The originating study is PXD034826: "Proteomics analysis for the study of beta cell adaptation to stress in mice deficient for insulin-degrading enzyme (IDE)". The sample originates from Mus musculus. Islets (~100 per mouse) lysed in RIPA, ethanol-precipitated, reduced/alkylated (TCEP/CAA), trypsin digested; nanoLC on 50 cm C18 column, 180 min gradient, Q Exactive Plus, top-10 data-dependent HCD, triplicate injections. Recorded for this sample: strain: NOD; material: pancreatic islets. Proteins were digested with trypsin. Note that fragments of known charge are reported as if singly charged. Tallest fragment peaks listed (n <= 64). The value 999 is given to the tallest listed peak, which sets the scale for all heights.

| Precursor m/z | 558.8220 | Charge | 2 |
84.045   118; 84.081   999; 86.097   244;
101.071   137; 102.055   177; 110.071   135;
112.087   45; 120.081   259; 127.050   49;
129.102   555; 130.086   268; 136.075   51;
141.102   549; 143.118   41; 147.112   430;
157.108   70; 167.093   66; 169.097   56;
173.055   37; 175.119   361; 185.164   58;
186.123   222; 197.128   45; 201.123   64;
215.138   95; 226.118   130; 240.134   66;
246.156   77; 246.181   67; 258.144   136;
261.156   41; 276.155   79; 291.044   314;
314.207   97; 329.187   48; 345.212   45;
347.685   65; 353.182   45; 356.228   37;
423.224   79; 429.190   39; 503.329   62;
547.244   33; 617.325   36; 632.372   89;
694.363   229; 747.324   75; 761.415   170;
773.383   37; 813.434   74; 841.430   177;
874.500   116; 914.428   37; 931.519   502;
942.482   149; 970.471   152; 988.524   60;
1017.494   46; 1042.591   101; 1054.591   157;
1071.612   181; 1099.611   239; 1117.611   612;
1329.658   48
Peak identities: y1 = 175.119, y4 = 503.329, y5 = 632.372, y6 = 761.415, y7 = 874.500, y8 = 931.519, b3 = 356.228, y1-H2O = 157.108, b2-NH3 = 226.118, imm E-H2O = 84.045, imm K-NH3 = 84.081, imm L/I = 86.097, imm E = 102.055, imm R-NH3 = 112.087
Possible identities: {"K[+57.0215]GIEESLKR": "60%", "[+57.0215]-KGIEESLKR": "10%"}
The site of the modification is ambiguous.
Measured neutral mass: 1115.629 Da